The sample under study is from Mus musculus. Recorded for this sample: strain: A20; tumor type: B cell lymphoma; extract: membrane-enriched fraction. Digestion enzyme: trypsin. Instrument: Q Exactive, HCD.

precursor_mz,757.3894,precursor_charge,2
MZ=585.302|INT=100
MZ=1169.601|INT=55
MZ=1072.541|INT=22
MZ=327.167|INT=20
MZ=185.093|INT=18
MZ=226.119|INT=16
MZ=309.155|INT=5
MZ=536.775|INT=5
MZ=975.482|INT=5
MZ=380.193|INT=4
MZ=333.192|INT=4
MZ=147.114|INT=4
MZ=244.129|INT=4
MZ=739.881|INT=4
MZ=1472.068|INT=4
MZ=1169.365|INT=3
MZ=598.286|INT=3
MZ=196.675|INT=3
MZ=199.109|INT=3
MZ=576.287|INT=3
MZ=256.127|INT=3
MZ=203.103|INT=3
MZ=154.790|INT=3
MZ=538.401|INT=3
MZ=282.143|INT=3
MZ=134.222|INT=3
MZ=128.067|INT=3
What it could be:
1) AATTPPAGTASGPTWK [90%]
PTMs: none
Calculated monoisotopic mass: 1512.7573 Da
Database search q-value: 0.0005
Observed mass: 1512.764 Da
Order not shown by the fragments: A1-T3, A7-T14
What each peak is:
MZ=585.302|INT=100 (y12++)
MZ=1169.601|INT=55 (y12)
MZ=1072.541|INT=22 (y11)
MZ=327.167|INT=20 (b4-H2O)
MZ=185.093|INT=18 (int(TT-H2O))
MZ=226.119|INT=16 (b3-H2O)
MZ=309.155|INT=5 (n/a)
MZ=536.775|INT=5 (y11++)
MZ=975.482|INT=5 (y10)
MZ=380.193|INT=4 (n/a)
MZ=333.192|INT=4 (y2)
MZ=147.114|INT=4 (y1)
MZ=244.129|INT=4 (b3)
MZ=739.881|INT=4 (n/a)
MZ=1472.068|INT=4 (n/a)
MZ=1169.365|INT=3 (n/a)
MZ=598.286|INT=3 (n/a)
MZ=196.675|INT=3 (n/a)
MZ=199.109|INT=3 (int(TP))
MZ=576.287|INT=3 (n/a)
MZ=256.127|INT=3 (int(GPT))
MZ=203.103|INT=3 (int(TT))
MZ=154.790|INT=3 (n/a)
MZ=538.401|INT=3 (n/a)
MZ=282.143|INT=3 (n/a)
MZ=134.222|INT=3 (n/a)
MZ=128.067|INT=3 (n/a)